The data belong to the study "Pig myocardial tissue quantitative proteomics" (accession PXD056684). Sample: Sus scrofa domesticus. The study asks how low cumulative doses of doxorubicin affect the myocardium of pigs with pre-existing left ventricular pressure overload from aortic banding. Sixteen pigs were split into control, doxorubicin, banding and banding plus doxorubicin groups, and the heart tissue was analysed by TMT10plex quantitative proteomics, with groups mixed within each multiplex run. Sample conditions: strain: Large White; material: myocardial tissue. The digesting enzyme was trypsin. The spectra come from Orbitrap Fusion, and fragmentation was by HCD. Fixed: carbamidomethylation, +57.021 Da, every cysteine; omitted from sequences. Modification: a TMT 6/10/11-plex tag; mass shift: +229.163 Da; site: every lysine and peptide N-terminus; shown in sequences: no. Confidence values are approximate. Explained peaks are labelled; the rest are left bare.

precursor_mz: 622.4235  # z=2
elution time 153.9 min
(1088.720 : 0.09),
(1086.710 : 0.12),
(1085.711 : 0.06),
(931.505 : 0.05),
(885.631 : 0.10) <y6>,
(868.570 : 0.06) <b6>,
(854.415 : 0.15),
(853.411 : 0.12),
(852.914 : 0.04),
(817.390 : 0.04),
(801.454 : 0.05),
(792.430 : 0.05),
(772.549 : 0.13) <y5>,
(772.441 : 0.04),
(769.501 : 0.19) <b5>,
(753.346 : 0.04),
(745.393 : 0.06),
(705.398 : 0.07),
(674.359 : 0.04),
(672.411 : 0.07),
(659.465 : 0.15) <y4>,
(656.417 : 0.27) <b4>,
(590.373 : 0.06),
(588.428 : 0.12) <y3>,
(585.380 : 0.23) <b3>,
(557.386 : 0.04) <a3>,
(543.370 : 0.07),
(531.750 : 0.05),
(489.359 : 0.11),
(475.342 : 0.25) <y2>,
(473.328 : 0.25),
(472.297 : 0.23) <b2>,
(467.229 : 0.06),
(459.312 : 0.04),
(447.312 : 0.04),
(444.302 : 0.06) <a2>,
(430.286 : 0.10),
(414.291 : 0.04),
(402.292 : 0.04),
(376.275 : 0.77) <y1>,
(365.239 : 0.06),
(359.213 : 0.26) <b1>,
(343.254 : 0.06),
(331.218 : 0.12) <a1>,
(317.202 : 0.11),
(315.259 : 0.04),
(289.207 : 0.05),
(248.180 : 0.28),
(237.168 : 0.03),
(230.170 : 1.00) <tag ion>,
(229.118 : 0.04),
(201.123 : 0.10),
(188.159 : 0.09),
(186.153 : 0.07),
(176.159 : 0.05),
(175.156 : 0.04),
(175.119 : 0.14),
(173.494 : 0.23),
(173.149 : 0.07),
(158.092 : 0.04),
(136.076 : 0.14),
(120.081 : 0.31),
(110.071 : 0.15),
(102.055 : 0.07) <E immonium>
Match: ELLAIVK
Estimated confidence: about even, 50%
Runners-up: ELLALVK (about even, 50%)